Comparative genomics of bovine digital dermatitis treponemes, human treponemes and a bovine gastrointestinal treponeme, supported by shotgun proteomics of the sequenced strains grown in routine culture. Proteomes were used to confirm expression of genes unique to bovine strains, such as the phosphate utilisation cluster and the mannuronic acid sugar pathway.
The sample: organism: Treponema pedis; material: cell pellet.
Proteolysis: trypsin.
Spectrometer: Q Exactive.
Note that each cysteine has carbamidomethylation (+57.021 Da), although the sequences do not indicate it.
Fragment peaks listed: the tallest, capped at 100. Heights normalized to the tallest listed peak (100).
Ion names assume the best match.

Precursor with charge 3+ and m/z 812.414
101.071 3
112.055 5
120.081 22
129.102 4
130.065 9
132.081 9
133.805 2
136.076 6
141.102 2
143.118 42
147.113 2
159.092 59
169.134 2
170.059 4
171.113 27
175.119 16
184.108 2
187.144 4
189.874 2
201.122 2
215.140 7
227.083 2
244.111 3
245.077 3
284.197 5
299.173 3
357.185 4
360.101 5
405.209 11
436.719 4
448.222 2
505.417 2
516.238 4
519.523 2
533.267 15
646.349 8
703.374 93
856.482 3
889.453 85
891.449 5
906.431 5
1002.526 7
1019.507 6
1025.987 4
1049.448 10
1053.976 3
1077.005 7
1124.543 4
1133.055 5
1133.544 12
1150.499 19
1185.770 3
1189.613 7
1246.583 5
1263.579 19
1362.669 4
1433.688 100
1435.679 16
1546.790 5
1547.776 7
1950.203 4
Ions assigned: Imm-Q = 101.071, Imm-F = 120.081, a2 = 143.118, Imm-W = 159.092, b2 = 171.113, y1 = 175.119, int(LT-28) = 187.144, int(TV) = 201.122, int(LT) = 215.140, int(DE) = 245.077, b3 = 284.197, int(GIQ) = 299.173, int(DED) = 360.101, y3 = 405.209, y7-17^2+ = 436.719, y4-17 = 516.238, y4 = 533.267, y5 = 646.349, y6 = 703.374, b8 = 856.482, y7 = 889.453, y8 = 1002.526, y17^2+ = 1025.987, y19-17^2+ = 1124.543, y19^2+ = 1133.055, b11 = 1189.613, y10 = 1246.583, b13 = 1433.688, b14 = 1546.790
Plausible peptides:
- AVLTTVRDFADEDIWGIQTER (confidence 0.99)
PTMs: none; Chemical formula: C107H167N29O36; Theoretical neutral mass: 2434.2129 Da; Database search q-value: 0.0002; Measured neutral mass: 2434.220 Da